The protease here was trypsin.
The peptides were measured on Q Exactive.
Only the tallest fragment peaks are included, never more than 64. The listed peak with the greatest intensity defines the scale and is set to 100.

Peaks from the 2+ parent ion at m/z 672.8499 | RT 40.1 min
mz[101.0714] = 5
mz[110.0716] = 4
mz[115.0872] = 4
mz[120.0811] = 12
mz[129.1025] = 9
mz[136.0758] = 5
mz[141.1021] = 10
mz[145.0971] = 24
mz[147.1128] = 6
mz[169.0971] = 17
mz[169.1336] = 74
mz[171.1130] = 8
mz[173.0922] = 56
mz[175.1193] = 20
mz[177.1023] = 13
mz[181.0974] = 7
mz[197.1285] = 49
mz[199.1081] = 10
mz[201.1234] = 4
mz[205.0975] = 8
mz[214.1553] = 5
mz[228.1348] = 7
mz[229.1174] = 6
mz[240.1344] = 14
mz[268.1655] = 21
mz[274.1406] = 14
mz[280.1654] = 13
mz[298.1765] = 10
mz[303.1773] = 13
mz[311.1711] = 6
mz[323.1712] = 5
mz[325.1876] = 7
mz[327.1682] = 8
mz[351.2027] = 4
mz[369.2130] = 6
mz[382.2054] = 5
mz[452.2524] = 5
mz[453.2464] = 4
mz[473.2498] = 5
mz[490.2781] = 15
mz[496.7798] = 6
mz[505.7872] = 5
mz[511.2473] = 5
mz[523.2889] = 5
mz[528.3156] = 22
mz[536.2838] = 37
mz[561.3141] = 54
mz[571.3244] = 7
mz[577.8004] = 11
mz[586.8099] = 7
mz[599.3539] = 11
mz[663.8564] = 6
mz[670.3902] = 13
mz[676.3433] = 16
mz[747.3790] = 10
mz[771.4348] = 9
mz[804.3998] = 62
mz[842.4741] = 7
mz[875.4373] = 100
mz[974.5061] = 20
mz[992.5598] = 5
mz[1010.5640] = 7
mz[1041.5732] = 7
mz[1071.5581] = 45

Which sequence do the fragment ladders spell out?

The precursor sits at m/z 672.8499 with charge 2+, so the neutral mass is 1343.685 Da.

y series read C-terminus first; origin at water plus a proton (19.018):
y1 175.1193: +156.1015 = R
y ion 490.2781: +315.1588 = an open gap
y ion 561.3141: +71.0360 = A
y ion 676.3433: +115.0292 = D
y ion 747.3790: +71.0357 = A
y ion 804.3998: +57.0208 = G
y ion 875.4373: +71.0375 = A
y ion 974.5061: +99.0688 = V
y ion 1071.5581: +97.0520 = P
Last y ion to whole peptide (MH+): 273.13 = a gap that may be C(+57.02) + L/I (this step gives no order)

b ladder as read from the N-terminus, with a proton (1.007) as the base:
b2 173.0922: +172.0849 = a gap that may be A + T (this step gives no order)
b3 274.1406: +101.0484 = T

Putting the steps together: <gap 172.0849>TPVAGADA<gap 315.1588>R. This is not a full sequence.

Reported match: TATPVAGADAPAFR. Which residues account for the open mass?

- TA: calculated 172.085, observed 172.0849
- PAF: calculated 315.158, observed 315.1588
Whole peptide: calculated 1343.683 Da, measured 1343.685.

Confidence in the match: secure, 99%
Peak assignments:
immonium F: 120.0811
internal AP-CO: 141.1021
a2: 145.0971
internal AP: 169.0971
internal PV-CO: 169.1336
internal VA: 171.1130
b2: 173.0922
y1: 175.1193
internal TP-H2O: 181.0974
internal PV: 197.1285
internal TP: 199.1081
internal VAG: 228.1348
internal APA: 240.1344
internal PVA: 268.1655
b3: 274.1406
internal TPV-H2O: 280.1654
internal TPV: 298.1765
internal PVAG: 325.1876
internal ATPV: 369.2130
b5-H2O: 452.2524
y4-NH3: 473.2498
y4: 490.2781
b6-H2O: 523.2889
y11++: 536.2838
y5: 561.3141
y12-H2O++: 577.8004
y12++: 586.8099
y6: 676.3433
y7: 747.3790
y8: 804.3998
y9: 875.4373
y10: 974.5061
y11: 1071.5581
Probable second peptide in the scan: GFSTDEAAASAPAATAAPAAAAK, charge 3, m/z 673.33; its peaks: y1 147.1128, b2 205.0975, y6 528.3156, y7 599.3539, y8 670.3902, y9 771.4348, y10 842.4741, y12 1010.5640